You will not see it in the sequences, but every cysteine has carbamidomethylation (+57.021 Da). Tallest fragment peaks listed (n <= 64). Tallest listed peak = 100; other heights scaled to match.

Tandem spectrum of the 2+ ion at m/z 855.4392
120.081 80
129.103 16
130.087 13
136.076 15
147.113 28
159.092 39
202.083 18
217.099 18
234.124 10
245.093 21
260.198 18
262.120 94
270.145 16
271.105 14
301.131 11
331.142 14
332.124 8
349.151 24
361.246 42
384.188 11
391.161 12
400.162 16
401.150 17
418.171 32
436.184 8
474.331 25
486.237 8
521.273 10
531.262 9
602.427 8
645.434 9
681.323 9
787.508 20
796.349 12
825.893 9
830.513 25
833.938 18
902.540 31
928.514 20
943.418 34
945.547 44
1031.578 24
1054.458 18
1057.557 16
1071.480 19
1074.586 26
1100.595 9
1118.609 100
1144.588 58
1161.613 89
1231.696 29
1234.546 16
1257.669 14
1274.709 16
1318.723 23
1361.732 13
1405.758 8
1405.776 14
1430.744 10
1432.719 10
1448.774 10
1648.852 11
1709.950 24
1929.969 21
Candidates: {"FNSSLSEDGQK[Carbamyl]LTLK": "90%"}
PTMs: carbamylation on K11
Explained intensity: 55%
Cleavages seen: 12 of 14
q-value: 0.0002
Neutral mass: 1708.864 Da
Residues the ladder does not order: F1-N2, G9-Q10
Fragment annotation:
120.081 80 imm. F
129.103 16 y1-H2O
130.087 13 y1-NH3
136.076 15 n/a
147.113 28 y1
159.092 39 n/a
202.083 18 int(NS)
217.099 18 n/a
234.124 10 a2
245.093 21 b2-NH3
260.198 18 y2
262.120 94 b2
270.145 16 n/a
271.105 14 n/a
301.131 11 n/a
331.142 14 b3-H2O
332.124 8 b3-NH3
349.151 24 b3
361.246 42 y3
384.188 11 n/a
391.161 12 n/a
400.162 16 n/a
401.150 17 n/a
418.171 32 b4-H2O
436.184 8 b4
474.331 25 y4
486.237 8 n/a
521.273 10 n/a
531.262 9 b5-H2O
602.427 8 n/a
645.434 9 y5
681.323 9 n/a
787.508 20 n/a
796.349 12 n/a
825.893 9 n/a
830.513 25 y7
833.938 18 n/a
902.540 31 n/a
928.514 20 y8-NH3
943.418 34 n/a
945.547 44 y8
1031.578 24 n/a
1054.458 18 n/a
1057.557 16 y9-NH3
1071.480 19 n/a
1074.586 26 y9
1100.595 9 n/a
1118.609 100 n/a
1144.588 58 y10-NH3
1161.613 89 y10
1231.696 29 n/a
1234.546 16 n/a
1257.669 14 y11-NH3
1274.709 16 y11
1318.723 23 n/a
1361.732 13 y12
1405.758 8 n/a
1405.776 14 n/a
1430.744 10 y13-H2O
1432.719 10 n/a
1448.774 10 y13
1648.852 11 n/a
1709.950 24 n/a
1929.969 21 n/a

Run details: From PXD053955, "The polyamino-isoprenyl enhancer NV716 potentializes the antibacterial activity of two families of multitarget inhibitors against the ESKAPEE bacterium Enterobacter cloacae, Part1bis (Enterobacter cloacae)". The specimen is from Enterobacter cloacae. Conditions of this sample: strain: ATCC 23355; material: cell lysate; extract: streptavidin enrichment of click-labelled proteins. Proteolytic enzyme: trypsin. What were the spectra measured on? Q Exactive Plus. Fragment m/z values are singly charged equivalents where a charge could be assigned, and as recorded otherwise.